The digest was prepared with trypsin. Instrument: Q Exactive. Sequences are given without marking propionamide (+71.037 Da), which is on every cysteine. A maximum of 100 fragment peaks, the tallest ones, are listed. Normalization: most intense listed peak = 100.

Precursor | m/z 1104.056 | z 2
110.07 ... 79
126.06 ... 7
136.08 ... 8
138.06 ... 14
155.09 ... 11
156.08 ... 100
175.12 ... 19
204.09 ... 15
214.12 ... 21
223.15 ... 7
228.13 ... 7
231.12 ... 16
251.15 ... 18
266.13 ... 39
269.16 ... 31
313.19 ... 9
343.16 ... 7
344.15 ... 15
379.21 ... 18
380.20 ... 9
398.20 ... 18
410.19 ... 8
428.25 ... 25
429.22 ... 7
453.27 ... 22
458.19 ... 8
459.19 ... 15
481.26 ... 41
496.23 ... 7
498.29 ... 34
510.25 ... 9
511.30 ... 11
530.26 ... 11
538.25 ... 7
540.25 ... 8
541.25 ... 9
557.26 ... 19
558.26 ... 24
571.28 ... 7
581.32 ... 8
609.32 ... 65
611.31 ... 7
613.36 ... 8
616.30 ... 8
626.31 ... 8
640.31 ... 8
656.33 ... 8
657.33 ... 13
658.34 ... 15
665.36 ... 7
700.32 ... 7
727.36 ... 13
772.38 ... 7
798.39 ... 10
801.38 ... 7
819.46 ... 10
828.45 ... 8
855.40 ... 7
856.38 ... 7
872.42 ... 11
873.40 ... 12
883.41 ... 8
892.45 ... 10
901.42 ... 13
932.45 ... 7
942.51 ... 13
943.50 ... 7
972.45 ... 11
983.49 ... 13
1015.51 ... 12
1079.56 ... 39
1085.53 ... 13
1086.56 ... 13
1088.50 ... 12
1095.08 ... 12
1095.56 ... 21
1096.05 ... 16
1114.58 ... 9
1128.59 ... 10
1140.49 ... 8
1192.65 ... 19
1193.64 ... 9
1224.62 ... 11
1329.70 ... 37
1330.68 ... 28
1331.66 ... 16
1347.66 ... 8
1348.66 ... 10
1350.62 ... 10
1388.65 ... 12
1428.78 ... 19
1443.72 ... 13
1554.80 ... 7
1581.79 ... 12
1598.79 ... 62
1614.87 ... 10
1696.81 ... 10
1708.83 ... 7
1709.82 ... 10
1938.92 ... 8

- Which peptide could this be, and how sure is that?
  * VMIHQPLGGYQGQATDIEIH [99%]

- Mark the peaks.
  y1 = 156.08; y2 = 269.16; y3 = 398.20; y4 = 511.30; y5 = 626.31; y6 = 727.36; y7 = 798.39; y9 = 983.49; y13 = 1388.65; y15 = 1598.79; y17^2 = 932.45; b2 = 231.12; b4 = 481.26; b5 = 609.32; b7 = 819.46; b11 = 1224.62; b15 = 1581.79; b16 = 1696.81; b18 = 1938.92; y2-18 = 251.15; y3-18 = 380.20; y16-18 = 1708.83; y16-17 = 1709.82; y16-17^2 = 855.40; a4 = 453.27; LGG internal = 228.13; IHQ internal = 379.21; MIHQ internal = 510.25; imm H = 110.07; imm Y = 136.08

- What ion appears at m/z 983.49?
  For m/z 983.49, the assignment is y9: the last 9 residues (GQATDIEIH), charge 1+.

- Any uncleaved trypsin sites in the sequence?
  None present.

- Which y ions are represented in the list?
  y1, y2, y3, y4, y5, y6, y7, y9, y13, y15 and y17.